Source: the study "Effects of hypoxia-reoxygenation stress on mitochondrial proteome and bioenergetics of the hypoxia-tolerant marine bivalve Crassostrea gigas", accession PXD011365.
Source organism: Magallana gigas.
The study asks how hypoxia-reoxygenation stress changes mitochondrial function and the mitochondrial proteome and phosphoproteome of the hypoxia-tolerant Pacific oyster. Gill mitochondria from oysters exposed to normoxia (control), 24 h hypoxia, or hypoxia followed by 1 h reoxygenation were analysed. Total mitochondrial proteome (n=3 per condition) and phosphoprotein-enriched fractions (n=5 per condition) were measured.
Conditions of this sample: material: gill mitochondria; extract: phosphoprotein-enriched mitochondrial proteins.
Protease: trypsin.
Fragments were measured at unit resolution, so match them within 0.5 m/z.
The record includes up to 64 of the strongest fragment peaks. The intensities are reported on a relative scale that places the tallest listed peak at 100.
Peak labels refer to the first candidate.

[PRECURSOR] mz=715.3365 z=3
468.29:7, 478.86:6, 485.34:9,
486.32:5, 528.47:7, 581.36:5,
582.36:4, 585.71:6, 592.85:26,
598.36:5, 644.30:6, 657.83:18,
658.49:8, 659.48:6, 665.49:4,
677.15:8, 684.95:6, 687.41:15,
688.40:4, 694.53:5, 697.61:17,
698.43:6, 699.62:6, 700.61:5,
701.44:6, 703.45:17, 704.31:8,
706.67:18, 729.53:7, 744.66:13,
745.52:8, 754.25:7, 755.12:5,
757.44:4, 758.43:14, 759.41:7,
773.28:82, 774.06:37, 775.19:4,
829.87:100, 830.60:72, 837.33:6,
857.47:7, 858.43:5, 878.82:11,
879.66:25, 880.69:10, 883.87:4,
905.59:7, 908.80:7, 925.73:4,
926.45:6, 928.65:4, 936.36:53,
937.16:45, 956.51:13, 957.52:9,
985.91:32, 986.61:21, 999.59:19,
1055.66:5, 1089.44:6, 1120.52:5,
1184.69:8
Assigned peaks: b19++ or y18-H2O++ at 999.59 | y5 at 687.41 | y6 at 758.43 | b8 at 744.66 | b10 or y8-H2O at 956.51 | b8 M+1 at 745.52 | b15++ at 729.53 | b9 at 857.47 | y6 M+1 at 759.41 | b11++ at 528.47 | y9 at 1089.44 | b11 at 1055.66 | y13++ at 757.44 | y5 M+1 at 688.40
Match: AGGNETTLLVVDSEADDYFK
Estimated confidence: 90%
Formula: C93H142N22O36
Monoisotopic mass: 2142.9957 Da
Precursor error: -3.7 ppm
Explained intensity: 14%
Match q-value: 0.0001